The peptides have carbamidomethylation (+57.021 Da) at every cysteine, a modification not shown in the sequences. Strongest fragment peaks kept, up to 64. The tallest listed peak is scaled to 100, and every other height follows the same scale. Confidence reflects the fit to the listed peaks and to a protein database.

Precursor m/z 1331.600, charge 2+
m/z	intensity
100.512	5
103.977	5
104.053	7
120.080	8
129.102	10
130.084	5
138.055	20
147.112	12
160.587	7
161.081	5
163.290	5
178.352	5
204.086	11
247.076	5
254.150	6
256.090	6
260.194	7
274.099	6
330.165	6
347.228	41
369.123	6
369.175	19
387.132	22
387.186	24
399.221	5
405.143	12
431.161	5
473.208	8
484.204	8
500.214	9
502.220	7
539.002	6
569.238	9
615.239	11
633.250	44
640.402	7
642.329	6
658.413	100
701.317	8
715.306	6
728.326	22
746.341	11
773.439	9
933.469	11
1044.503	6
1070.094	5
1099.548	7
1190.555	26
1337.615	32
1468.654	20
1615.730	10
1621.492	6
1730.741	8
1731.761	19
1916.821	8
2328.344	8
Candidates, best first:
#1 MDGTLDIWDFMFEQCDPTLSLK | 99%
PTMs: only the fixed ones
Monoisotopic mass: 2661.1801 Da
Share of listed intensity explained: 69%
Backbone bonds with an ion: 14 of 21
Neutral mass: 2661.185 Da
Order taken from the database: M1-D2, G3-T4, L5-D6, W8-D9, E13-Q14, P17-L19
Assigned peaks:
* 147.112 = y1
* 260.194 = y2
* 347.228 = y3
* 658.413 = y6
* 773.439 = y7
* 933.469 = y8
* 1190.555 = y10
* 1337.615 = y11
* 1468.654 = y12
* 1615.730 = y13
* 1916.821 = y15
* 247.076 = b2
* 405.143 = b4
* 633.250 = b6
* 746.341 = b7
* 129.102 = y1-H2O
* 130.084 = y1-NH3
* 640.402 = y6-H2O
* 1044.503 = y9-NH3
* 387.132 = b4-H2O
* 500.214 = b5-H2O
* 615.239 = b6-H2O
* 728.326 = b7-H2O
* 330.165 = int(TLD)
* 387.186 = int(DGTL)
* 399.221 = int(PTLS)
* 104.053 = immonium M
* 120.080 = immonium F

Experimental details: Sampled organism(s): Homo sapiens. Conditions of this sample: material: ejaculated spermatozoa. Protease: trypsin. How were the ions fragmented? By HCD.